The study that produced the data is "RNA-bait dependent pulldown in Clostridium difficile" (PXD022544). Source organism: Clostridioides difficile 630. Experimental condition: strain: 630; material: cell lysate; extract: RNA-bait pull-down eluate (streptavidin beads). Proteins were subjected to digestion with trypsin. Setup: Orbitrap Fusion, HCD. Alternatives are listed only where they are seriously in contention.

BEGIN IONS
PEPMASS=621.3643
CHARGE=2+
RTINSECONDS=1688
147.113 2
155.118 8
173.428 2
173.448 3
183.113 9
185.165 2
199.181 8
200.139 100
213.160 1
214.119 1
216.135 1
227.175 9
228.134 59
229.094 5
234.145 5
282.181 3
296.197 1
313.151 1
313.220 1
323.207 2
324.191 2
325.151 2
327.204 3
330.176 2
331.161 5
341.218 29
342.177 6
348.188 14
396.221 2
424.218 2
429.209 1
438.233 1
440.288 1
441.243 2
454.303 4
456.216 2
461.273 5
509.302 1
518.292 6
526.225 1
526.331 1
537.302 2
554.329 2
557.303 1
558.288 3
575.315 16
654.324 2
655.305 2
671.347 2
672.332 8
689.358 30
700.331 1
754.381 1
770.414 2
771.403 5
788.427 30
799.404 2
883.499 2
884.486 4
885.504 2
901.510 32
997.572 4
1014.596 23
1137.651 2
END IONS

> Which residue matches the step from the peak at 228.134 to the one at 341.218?
The step is 113.084; leucine or isoleucine (L/I) has residue mass 113.084 and matches it.

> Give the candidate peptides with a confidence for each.
NIILVNGGLNSK
Assignment confidence: 0.99

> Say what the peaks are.
- 147.113: y1
- 234.145: y2
- 348.188: y3
- 461.273: y4
- 518.292: y5
- 575.315: y6
- 689.358: y7
- 788.427: y8
- 901.510: y9
- 1014.596: y10
- 228.134: b2
- 341.218: b3
- 454.303: b4
- 216.135: y2-H2O
- 330.176: y3-H2O
- 331.161: y3-NH3
- 557.303: y6-H2O
- 558.288: y6-NH3
- 671.347: y7-H2O
- 672.332: y7-NH3
- 770.414: y8-H2O
- 771.403: y8-NH3
- 883.499: y9-H2O
- 884.486: y9-NH3
- 997.572: y10-NH3
- 323.207: b3-H2O
- 324.191: b3-NH3
- 200.139: a2
- 313.220: a3
- 185.165: int(LV-CO)
- 199.181: int(II-CO)
- 213.160: int(LV)
- 214.119: int(VN)
- 227.175: int(II)
- 229.094: int(NGG)
- 327.204: int(LVN)
- 342.177: int(NGGL)
- 440.288: int(ILVN)

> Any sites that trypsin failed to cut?
It has none.

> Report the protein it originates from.
Aldehyde-alcohol dehydrogenase (adhE1, Q184F6), residues 287 to 298.

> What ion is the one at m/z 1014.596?
The ion y10 accounts for m/z 1014.596: the last 10 residues (ILVNGGLNSK), charge 1+.